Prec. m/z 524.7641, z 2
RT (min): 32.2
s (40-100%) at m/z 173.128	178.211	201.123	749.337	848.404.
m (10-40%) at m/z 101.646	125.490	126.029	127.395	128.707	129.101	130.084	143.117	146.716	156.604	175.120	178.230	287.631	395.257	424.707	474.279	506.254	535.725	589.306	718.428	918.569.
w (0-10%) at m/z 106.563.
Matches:
#1 SLVC(+57.02)DGK(+114.04)R, probability 99%
PTMs: carbamidomethylation on C4 and a diglycine remnant of ubiquitin on K7
Calculated monoisotopic mass: 1047.5131 Da
Error: +0.5 ppm
Backbone bonds with an ion: 5 of 7
Protein: Short transient receptor potential channel 4-associated protein (TRPC4AP, Q8TEL6)
Location: 505-512
Protein's organism: Homo sapiens
Stretches of unproven order: S1-L2, G6-K7
What each peak is: 175.120 [y(1)] | 474.279 [y(3)] | 589.306 [y(4)] | 749.337 [y(5)] | 848.404 [y(6)] | 424.707 [y(6)^2] | 201.123 [b(2)] | 173.128 [a(2)]

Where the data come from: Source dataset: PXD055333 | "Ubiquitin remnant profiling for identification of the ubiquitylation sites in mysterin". Species sampled: Homo sapiens. Sample details: strain: HEK293T; material: cells; genotype: mysterin RING finger and ATPase mutant (H4014N/K2426A/K2775A) overexpression; extract: K-ε-GG ubiquitin remnant peptide enrichment. Digested with trypsin. Instrument: Orbitrap Fusion Lumos, HCD.